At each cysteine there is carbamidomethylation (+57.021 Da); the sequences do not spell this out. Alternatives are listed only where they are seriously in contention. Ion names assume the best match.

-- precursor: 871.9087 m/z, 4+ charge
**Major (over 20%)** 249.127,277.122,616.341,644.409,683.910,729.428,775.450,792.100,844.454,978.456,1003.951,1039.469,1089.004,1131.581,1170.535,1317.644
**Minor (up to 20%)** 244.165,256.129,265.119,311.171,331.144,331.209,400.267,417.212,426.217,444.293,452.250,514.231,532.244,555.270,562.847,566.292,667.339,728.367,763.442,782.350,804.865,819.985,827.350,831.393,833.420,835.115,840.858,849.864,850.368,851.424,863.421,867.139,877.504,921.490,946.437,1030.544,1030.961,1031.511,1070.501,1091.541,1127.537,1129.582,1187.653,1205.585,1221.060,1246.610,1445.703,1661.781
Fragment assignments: 244.17 = y2, 400.27 = y3, 616.34 = y5, 729.43 = y6, 844.45 = y7, 1131.58 = y9, 566.29 = y9++, 1246.61 = y10, 1317.64 = y11, 1445.70 = y12, 1661.78 = y14, 831.39 = y14++, 946.44 = y16++, 1003.95 = y17++, 1039.47 = y18++, 1089.00 = y19++, 1170.54 = y20++, 1221.06 = y21++, 277.12 = b2, 532.24 = b5, 728.37 = b7, 1030.96 = y18-NH3++, 514.23 = b5-H2O, 1127.54 = b11-H2O, 249.13 = a2, 256.13 = internal PSA, 265.12 = internal TY, 311.17 = internal PVN, 452.25 = internal PSAPV
Rank 1: LM(diox)PSAPVNTTTYVADTESEQADTWDLSERPK [90%]
Modified residues: dioxidation on M2
Theoretical neutral mass: 3483.5988 Da
Precursor mass error: +2.0 ppm
Protein's organism: Homo sapiens
Precursor neutral mass: 3483.606 Da
Order not shown by the fragments: L1-M2, P3-A5, P6-V7, N8-T10, T16-E17, S18-E19, T23-W24, S27-E28, P30-K31

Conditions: The material is from Homo sapiens. The sample: material: purified recombinant MRN complex with ATM and DNA; strain: Expi293F (expression host); treatment: BS3 crosslinking with 80 bp dsDNA, ATP and ATM; extract: in-gel trypsin digest. Enzymatic digestion was performed using trypsin. For these measurements the instrument was Orbitrap Exploris 480. Where isotope peaks gave a fragment's charge, it was converted to its singly charged m/z.